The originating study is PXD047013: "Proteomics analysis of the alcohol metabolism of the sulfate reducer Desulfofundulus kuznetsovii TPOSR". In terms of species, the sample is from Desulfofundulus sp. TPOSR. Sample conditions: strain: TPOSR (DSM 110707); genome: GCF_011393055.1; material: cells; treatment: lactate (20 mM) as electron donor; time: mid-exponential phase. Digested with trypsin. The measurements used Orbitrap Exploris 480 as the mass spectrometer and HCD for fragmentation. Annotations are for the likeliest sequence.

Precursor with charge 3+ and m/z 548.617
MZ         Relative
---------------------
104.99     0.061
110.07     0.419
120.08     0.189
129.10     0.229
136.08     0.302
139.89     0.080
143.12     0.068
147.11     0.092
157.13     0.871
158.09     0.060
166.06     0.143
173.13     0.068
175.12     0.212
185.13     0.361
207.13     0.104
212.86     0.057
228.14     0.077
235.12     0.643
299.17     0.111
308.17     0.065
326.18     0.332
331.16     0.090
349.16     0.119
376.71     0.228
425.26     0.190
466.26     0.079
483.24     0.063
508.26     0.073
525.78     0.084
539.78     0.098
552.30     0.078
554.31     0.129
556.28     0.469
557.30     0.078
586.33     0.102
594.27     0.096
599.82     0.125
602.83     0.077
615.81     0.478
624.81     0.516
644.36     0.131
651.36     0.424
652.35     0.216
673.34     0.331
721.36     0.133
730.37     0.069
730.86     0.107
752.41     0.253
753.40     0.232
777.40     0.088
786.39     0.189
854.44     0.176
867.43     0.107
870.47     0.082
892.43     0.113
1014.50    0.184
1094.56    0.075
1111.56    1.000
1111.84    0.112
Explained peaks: y1 +R at 175.12, y3 +HL at 425.26, y4 +E at 554.31, y5 +P at 651.36, y5^2+ at 326.18, y6 +T at 752.41, y6^2+ at 376.71, y7 +D at 867.43, y8 +F at 1014.50, y9 +P at 1111.56, y9^2+ at 556.28, y10^2+ +H at 624.81, y11^2+ +P at 673.34, y12^2+ +N at 730.37, b2 +AL at 185.13, b3 +N at 299.17, b7 at 777.40, b8 +D at 892.43, y1-NH3 at 158.09, y10-H2O^2+ at 615.81, y12-H2O^2+ at 721.36, a2 at 157.13, internal-PH-CO at 207.13, internal-LN at 228.14, internal-PH at 235.12, internal-NPH at 349.16, internal-PHPFD at 594.27, imm H at 110.07, imm F at 120.08, y12^2+ isotope at 730.86
Best hit: ALNPHPFDTPEHLR
Assignment confidence: 99%
Chemical formula: C74H110N22O21
Cleavages seen: 11 of 13
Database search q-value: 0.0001
From protein: C_GCAxxG_C_C family probable redox protein (SAMN02745219_02990, A0A1M6KWE7)
Protein positions: 109-122
Measured neutral mass: 1642.829 Da
Order taken from the database: A1-L2, H12-L13